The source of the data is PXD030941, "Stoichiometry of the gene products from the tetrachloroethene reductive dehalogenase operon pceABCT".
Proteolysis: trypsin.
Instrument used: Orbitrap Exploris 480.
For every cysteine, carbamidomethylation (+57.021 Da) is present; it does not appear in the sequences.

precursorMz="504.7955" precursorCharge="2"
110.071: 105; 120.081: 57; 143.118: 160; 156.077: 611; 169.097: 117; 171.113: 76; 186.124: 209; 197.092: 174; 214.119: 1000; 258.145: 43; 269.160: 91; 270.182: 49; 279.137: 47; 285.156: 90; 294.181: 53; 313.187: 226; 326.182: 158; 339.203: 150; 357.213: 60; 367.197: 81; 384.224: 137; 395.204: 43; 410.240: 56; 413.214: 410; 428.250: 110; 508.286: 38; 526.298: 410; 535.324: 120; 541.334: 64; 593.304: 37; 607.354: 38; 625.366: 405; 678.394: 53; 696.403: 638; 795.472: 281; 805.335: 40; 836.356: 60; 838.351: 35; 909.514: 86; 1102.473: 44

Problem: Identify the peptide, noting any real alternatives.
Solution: VNVAVISGLH, probability 99%

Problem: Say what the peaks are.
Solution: 110.071 imm. H | 143.118 internal VA-28 | 156.077 y1 | 171.113 internal VA | 186.124 a2 | 197.092 b2-17 | 214.119 b2 | 258.145 internal ISG | 269.160 y2 | 270.182 internal VAV | 285.156 internal NVA | 313.187 b3 | 326.182 y3 | 357.213 internal VISG | 367.197 b4-17 | 384.224 b4 | 395.204 y4-18 | 413.214 y4 | 508.286 y5-18 | 526.298 y5 | 607.354 y6-18 | 625.366 y6 | 678.394 y7-18 | 696.403 y7 | 795.472 y8 | 909.514 y9

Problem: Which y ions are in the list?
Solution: y1, y2, y3, y4, y5, y6, y7, y8 and y9.

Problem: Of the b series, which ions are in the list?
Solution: b2, b3 and b4.